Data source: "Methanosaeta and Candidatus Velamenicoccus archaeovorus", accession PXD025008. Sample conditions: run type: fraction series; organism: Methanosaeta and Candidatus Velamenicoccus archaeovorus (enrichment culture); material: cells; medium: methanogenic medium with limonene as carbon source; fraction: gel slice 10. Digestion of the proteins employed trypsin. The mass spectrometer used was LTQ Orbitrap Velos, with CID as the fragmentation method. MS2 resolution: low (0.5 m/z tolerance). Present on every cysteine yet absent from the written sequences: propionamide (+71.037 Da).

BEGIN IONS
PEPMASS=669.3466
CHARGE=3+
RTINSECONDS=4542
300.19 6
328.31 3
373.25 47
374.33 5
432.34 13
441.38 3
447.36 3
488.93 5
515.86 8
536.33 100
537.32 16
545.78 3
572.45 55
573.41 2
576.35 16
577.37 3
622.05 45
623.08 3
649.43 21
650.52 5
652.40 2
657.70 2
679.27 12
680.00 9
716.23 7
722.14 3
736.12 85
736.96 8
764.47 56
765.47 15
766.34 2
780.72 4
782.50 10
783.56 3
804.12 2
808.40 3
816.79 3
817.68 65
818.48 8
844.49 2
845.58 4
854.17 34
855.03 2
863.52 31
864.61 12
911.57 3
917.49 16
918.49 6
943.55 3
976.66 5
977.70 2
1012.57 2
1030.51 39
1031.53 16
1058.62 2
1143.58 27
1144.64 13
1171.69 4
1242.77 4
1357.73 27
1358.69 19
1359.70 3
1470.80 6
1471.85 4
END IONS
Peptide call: LWFEPDEIIVDLYPTR
Estimated probability: 99%
Mods: none | Elemental formula: C96H140N20O27 | Error: -0.9 ppm | Share of listed intensity explained: 90% | Bond coverage: 10 of 15 | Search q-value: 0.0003 | Residues whose order the peaks leave open: L1-W2, P5-E7, P14-R16
Annotation: b2 (300.19); y3 (373.25); y3 M+1 (374.33); y7 2+ (432.34); b3 (447.36); y8 2+ (488.93); b8 2+ (515.86); y4 (536.33); y4 M+1 (537.32); b9 2+ (572.45); b4 (576.35); b4 M+1 (577.37); b10 2+ (622.05); y5 (649.43); y5 M+1 (650.52); b11 2+ (679.27); y12 2+ (716.23); b12 2+ (736.12); y6 (764.47); y6 M+1 (765.47); y13 2+ (780.72); b13 2+ (817.68); y14 2+ (854.17); y7 (863.52); y7 M+1 (864.61); b7 (917.49); b7 M+1 (918.49); y8 (976.66); y8 M+1 (977.70); b8-H2O (1012.57); b8 (1030.51); b8 M+1 (1031.53); b9 (1143.58); b9 M+1 (1144.64); b10 (1242.77); b11 (1357.73); b11 M+1 (1358.69); b12 (1470.80); b12 M+1 (1471.85)